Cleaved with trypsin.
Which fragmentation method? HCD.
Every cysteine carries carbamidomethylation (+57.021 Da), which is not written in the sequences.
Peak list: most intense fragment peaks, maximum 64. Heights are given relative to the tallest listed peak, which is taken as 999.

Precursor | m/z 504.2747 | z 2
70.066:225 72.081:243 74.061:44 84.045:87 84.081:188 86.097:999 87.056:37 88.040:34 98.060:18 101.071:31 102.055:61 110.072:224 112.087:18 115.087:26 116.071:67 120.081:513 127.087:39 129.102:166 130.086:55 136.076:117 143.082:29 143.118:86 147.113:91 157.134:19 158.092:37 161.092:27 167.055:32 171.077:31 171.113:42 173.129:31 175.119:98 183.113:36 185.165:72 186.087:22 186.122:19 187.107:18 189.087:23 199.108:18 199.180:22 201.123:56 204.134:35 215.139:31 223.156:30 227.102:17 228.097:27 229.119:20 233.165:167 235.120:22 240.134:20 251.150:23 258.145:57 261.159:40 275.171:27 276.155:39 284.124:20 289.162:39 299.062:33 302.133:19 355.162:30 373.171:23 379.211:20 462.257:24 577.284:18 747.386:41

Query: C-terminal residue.
Lysine, written K.

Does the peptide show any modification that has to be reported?
No, none to report.

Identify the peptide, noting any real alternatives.
  FLAVDSVEK - 99%

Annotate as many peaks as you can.
72.08 → immonium V
84.05 → immonium E-H2O
84.08 → immonium K-NH3
86.10 → immonium L/I
88.04 → immonium D
102.06 → immonium E
120.08 → immonium F
129.10 → y1-H2O
130.09 → y1-NH3
143.12 → int. AV-CO
147.11 → y1
171.11 → int. AV
187.11 → int. SV
201.12 → int. VE-CO
229.12 → int. VE
233.17 → a2
258.15 → y2-H2O
261.16 → b2
276.16 → y2
284.12 → int. VDS-H2O
302.13 → int. VDS
373.17 → int. AVDS
462.26 → y4
577.28 → y5
747.39 → y7